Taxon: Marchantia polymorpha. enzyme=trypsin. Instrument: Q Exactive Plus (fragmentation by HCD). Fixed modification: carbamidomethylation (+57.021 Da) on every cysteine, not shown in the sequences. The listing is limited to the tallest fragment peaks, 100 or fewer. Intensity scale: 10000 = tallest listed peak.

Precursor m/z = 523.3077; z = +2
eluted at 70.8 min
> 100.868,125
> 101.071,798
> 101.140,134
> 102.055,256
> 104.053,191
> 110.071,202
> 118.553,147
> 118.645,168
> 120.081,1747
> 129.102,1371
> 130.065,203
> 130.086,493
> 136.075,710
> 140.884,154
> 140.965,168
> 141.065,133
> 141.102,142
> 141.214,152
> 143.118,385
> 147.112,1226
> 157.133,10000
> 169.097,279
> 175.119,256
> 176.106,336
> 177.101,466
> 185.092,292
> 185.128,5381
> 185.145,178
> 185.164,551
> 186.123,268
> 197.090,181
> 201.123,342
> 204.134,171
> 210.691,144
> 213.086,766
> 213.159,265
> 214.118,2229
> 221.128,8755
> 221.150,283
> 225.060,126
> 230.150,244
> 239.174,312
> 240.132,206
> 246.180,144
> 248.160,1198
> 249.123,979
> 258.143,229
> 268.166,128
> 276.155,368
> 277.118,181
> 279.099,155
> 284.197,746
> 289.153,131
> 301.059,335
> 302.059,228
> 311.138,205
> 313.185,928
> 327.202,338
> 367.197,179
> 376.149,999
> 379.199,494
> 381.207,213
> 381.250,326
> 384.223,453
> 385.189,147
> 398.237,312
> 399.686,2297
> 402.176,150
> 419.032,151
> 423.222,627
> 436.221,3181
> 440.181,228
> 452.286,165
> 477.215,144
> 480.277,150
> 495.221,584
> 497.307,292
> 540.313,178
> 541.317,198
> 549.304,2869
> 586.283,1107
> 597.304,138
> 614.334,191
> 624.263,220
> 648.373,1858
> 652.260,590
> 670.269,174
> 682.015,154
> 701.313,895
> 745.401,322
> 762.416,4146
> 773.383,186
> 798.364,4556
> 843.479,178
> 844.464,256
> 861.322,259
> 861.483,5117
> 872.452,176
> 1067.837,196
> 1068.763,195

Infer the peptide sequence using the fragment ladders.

For the precursor at m/z 523.3077 in charge state 2+, the neutral mass is 1044.601 Da.

Series: y; read from: C-terminus; start: water plus a proton (19.018):
y1 147.112: +128.094 = K
y2 248.160: +101.048 = T
y3 379.199: +131.039 = M
y4 436.221: +57.022 = G
y5 549.304: +113.083 = L/I
y6 648.373: +99.069 = V
y7 762.416: +114.043 = N
y8 861.483: +99.067 = V
From the final y ion to the full peptide (MH+): 184.13 = a mass that would fit A + L/I

b ions read from the N-terminal end; the starting point is a proton (1.007):
b2 185.128: +184.121 = a mass that would fit A + L/I
b3 284.197: +99.069 = V
b4 398.237: +114.040 = N
b5 497.307: +99.070 = V

Partial sequence: <gap 184.121>VNVLGMTK. Any L could be I.

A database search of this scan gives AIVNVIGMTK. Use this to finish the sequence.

184.121 Da is AI, whose residues add up to 184.121.
The whole peptide comes to 1044.600 Da, against 1044.601 measured.

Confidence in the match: firm, 99%
Matched peaks: {"imm. M": 104.053, "y1-H2O": 129.102, "y1-NH3": 130.086, "y1": 147.112, "a2": 157.133, "b2": 185.128, "int. IV-CO": 185.164, "int. VN-CO": 186.123, "int. IV": 213.159, "int. VN": 214.118, "y2-H2O": 230.150, "y2": 248.160, "b3": 284.197, "int. VNV": 313.185, "int. IVN": 327.202, "y3": 379.199, "b4-NH3": 381.207, "int. NVIG": 384.223, "b4": 398.237, "y4": 436.221, "b5-NH3": 480.277, "b5": 497.307, "y5": 549.304, "y6": 648.373, "y7": 762.416, "y8-H2O": 843.479, "y8-NH3": 844.464, "y8": 861.483}